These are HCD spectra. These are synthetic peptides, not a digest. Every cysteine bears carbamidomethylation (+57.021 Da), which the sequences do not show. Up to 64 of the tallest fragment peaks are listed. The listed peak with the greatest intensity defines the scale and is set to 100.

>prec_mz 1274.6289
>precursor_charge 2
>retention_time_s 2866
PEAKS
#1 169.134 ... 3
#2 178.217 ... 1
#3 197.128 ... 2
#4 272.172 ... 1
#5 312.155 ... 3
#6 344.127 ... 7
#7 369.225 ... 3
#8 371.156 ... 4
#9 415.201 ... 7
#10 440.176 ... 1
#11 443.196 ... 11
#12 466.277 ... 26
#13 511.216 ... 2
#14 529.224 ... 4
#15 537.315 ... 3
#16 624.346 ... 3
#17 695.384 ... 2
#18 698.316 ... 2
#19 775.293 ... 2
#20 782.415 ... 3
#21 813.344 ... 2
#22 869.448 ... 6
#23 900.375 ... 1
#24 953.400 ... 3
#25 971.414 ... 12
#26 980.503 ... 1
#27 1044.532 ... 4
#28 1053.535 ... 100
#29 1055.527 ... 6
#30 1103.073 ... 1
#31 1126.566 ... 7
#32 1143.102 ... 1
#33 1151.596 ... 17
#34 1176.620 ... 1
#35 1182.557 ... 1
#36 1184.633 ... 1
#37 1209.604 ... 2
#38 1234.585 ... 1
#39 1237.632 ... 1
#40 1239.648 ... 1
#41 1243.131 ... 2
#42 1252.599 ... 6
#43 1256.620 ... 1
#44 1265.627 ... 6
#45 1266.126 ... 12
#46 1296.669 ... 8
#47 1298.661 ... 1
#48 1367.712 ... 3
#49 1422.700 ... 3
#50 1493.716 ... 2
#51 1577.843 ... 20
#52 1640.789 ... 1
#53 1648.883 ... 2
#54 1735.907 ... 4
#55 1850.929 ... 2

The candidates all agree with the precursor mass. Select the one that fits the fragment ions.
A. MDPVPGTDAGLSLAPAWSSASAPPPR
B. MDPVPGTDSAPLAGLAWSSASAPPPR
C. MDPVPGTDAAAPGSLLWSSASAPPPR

MDPVPGTDSAPLAGLAWSSASAPPPR, labeled B. Matched ions (b and y): 21 for A, 28 for B and 19 for C.

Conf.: confident, 99%
Peak assignments: 169.134 [internal-PV-CO], 197.128 [internal-PV], 272.172 [y2], 312.155 [internal-DPV], 344.127 [b3], 369.225 [y3], 371.156 [internal-PGTD], 415.201 [a4], 443.196 [b4], 466.277 [y4], 529.224 [internal-PGTDSA], 537.315 [y5], 624.346 [y6], 695.384 [y7], 698.316 [b7], 782.415 [y8], 813.344 [b8], 869.448 [y9], 900.375 [b9], 953.400 [b10-H2O], 971.414 [b10], 1044.532 [y22-H2O 2+], 1053.535 [y22 2+], 1055.527 [y10], 1103.073 [y23 2+], 1126.566 [y11], 1151.596 [y24 2+], 1234.585 [b13-H2O], 1239.648 [y12], 1252.599 [b13], 1265.627 [parent-H2O 2+], 1266.126 [parent-NH3 2+], 1296.669 [y13], 1367.712 [y14], 1422.700 [b15], 1577.843 [y16], 1648.883 [y17], 1735.907 [y18], 1850.929 [y19]